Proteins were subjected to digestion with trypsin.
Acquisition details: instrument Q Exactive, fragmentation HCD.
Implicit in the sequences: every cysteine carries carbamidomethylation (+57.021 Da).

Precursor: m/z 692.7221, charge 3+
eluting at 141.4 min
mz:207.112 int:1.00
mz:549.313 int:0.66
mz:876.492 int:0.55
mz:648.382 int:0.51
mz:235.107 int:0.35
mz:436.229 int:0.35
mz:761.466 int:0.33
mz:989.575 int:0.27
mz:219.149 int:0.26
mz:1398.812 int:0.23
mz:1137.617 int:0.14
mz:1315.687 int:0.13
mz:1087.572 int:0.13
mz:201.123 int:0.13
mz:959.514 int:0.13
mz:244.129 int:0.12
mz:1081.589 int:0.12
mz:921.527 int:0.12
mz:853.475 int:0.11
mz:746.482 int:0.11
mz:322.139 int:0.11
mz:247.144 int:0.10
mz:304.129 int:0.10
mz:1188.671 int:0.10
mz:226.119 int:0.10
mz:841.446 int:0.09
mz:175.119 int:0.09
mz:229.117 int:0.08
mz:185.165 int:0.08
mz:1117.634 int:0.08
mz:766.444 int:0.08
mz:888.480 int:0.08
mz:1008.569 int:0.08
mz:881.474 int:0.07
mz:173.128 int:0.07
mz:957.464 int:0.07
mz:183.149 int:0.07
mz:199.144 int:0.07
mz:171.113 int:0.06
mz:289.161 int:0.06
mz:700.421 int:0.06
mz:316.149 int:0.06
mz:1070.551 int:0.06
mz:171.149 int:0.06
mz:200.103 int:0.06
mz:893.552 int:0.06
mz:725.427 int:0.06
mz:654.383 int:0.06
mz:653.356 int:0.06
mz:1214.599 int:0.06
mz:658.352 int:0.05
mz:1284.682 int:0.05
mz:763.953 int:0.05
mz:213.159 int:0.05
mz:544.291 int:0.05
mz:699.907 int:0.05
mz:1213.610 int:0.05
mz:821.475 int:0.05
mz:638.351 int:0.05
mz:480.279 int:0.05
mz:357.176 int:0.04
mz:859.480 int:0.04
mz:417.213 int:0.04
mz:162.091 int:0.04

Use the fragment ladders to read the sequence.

The precursor appears at m/z 692.7221 with charge 3+; its neutral mass is 2075.144 Da.

With water plus a proton (19.018) as the starting point, the y ladder from the C-terminus reads:
y1 175.119: +156.101 = R
y2 289.161: +114.042 = N
y3 436.229: +147.068 = F
y4 549.313: +113.084 = L/I
y5 648.382: +99.069 = V
y6 761.466: +113.084 = L/I
y7 876.492: +115.026 = D
y8 989.575: +113.083 = L/I
y9 1117.634: +128.059 = Q
y10 1188.671: +71.037 = A
y12 1398.812: +210.141 = a gap (could be L/I + P, in either order)
MH+ - last y ion: 677.34 = a gap, left open

In the b series, reading runs from the N-terminus and begins at a proton (1.007):
b2 235.107: +234.100 = a gap (could be A + Y, or F + S, or H + P, in either order)
b3 322.139: +87.032 = S
b? 888.480: +566.341 = a gap, left open
b? 959.514: +71.034 = A
b? 1087.572: +128.058 = Q
b? 1315.687: +228.115 = a gap (could be D + L/I, or E + V, in either order)

Given the precursor mass, the b ion at 322.139 and the y ion at 1398.812 break bonds that are 356.21 apart: a gap, left open

Partial sequence: (234.100 Da)S(356.21 Da)(210.141 Da)AQLDLVLFNR. L = Leu or Ile.

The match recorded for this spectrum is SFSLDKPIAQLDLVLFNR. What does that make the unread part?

234.100: SF, 234.100 by calculation
356.21: LDK, 356.206 by calculation
210.141: PI, 210.137 by calculation
Peptide mass: 2075.142 Da (calculated).

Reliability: almost certain
Assigned peaks: internal-SL-28 = 173.128, y1 = 175.119, internal-LV-28 = 185.165, internal-AQ = 200.103, internal-SL = 201.123, a2 = 207.112, internal-LV = 213.159, internal-LD = 229.117, b2 = 235.107, internal-DK = 244.129, y2 = 289.161, b3-18 = 304.129, internal-SLD = 316.149, b3 = 322.139, internal-QLD = 357.176, b4-18 = 417.213, y3 = 436.229, b10^2 = 544.291, y4 = 549.313, internal-PIAQLD = 638.351, y5 = 648.382, b12^2 = 658.352, y12^2 = 699.907, y6 = 761.466, y13^2 = 763.953, y14^2 = 821.475, y7 = 876.492, b8 = 888.480, y16^2 = 921.527, b9 = 959.514, y8 = 989.575, b10-17 = 1070.551, b10 = 1087.572, y9 = 1117.634, y10 = 1188.671, b12 = 1315.687, y12 = 1398.812